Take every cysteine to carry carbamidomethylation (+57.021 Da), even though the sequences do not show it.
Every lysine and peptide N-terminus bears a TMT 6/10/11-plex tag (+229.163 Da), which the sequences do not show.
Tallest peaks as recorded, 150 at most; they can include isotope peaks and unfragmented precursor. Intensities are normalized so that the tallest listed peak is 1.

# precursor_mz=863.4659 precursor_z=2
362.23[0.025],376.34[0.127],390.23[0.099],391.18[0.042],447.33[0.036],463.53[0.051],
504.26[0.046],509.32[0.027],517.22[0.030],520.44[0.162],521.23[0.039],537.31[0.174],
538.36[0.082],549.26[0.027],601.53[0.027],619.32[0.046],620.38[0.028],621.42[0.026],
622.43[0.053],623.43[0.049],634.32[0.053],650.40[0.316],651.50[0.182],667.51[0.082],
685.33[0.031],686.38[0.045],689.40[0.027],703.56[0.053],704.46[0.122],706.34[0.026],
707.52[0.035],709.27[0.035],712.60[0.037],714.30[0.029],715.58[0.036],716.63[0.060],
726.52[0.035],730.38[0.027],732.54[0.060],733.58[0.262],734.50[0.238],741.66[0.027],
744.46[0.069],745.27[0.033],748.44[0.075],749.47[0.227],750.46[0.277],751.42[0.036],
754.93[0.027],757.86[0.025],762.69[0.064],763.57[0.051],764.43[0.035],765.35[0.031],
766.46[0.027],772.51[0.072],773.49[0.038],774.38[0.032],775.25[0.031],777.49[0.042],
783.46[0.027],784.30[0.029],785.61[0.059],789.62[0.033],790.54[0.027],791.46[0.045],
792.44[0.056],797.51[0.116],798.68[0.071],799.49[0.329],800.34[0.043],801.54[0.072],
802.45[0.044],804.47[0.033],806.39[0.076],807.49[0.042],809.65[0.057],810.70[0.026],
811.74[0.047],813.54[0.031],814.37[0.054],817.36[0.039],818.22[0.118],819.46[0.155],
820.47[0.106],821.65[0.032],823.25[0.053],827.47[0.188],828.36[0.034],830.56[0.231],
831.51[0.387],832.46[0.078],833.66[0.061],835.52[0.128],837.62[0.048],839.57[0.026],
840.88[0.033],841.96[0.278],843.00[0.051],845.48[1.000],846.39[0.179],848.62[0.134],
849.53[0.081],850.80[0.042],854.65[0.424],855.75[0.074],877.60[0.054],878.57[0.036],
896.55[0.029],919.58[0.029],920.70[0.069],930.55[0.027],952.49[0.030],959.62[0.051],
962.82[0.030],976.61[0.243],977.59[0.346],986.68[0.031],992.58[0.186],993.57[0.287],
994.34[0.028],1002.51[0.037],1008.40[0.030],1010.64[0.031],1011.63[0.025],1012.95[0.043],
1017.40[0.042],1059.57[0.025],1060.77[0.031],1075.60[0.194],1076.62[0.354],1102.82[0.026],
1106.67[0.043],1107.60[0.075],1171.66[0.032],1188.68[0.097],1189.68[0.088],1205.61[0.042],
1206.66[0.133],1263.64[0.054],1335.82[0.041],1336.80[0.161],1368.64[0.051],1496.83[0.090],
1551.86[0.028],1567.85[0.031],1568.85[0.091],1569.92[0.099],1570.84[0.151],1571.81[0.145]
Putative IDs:
- CFIVGADN(deam)VGSK: 0.70
- anything else: 0.30
Assigned peaks:
a1+: 362.23
y1+: 376.34
b1+: 390.23
a2+: 509.32
y3+: 520.44
b2+: 537.31
b2+ isotope: 538.36
a3+: 622.43
b3+: 650.40
y5+: 734.50
b4+: 749.47
y6-H2O+: 831.51
y6+: 849.53
prec-H2O++: 854.65
b6+: 877.60
b6+ isotope: 878.57
y8-H2O+: 959.62
y8+: 977.59
b7+: 992.58
y9-NH3+: 1059.57
y9+: 1076.62
b8+: 1107.60
b9-H2O+: 1188.68
b9+: 1206.66
b10+: 1263.64
y11+: 1336.80

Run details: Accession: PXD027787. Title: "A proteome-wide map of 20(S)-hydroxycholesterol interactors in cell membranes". The material is from Mus musculus. The enzyme used for digestion was trypsin. Fragmentation technique: CID. MS2 resolution: low (0.5 m/z tolerance).